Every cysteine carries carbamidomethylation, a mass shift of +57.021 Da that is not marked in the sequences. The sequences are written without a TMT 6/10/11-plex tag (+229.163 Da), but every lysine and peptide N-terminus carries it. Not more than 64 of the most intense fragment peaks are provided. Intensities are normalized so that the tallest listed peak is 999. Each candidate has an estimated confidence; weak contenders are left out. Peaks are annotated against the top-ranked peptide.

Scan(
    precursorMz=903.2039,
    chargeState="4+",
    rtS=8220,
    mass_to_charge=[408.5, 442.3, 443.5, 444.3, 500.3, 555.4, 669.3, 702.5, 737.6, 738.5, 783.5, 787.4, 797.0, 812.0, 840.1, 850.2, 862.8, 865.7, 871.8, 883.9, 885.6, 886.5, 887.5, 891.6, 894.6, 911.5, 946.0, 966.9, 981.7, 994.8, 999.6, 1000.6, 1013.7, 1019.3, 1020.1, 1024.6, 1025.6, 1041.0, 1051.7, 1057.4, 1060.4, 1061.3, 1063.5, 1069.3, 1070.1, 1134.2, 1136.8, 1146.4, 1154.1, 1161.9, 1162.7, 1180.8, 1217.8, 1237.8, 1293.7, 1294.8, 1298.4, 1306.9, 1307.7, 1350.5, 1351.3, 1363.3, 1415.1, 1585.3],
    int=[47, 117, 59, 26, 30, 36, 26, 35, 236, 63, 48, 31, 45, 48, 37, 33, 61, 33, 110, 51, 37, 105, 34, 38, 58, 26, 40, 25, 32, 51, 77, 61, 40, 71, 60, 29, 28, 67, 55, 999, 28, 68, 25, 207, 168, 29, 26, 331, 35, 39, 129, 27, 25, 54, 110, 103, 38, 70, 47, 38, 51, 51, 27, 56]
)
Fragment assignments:
442.3  y4
555.4  y5
669.3  y6
783.5  y7
911.5  y8
1024.6  y9
1069.3  y19(2+)
702.5  b5
886.5  b7
999.6  b8
737.6  b11(2+)
1293.7  b21(2+)
981.7  b8-H2O
887.5  b7+i
1000.6  b8+i
Potential peptides:
1. ETGANLAICQWGFDDEAN(deam)HLLLQNNLPAVR | 90%
PTMs: deamidation on N18
Elemental formula: C155[13C]4H246N43[15N]O50S
Precursor mass error: -0.5 ppm
Explained intensity: 24%
Protein's organism: Homo sapiens
Stretches of unproven order: E1-N5, L6-A7, C9-W11, G12-L21, P27-R30

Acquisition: The origin of the sample is Homo sapiens. The peptides come from proteins digested with trypsin. Run on Orbitrap Fusion Lumos, fragmented with CID. Fragment tolerance: 0.5 m/z.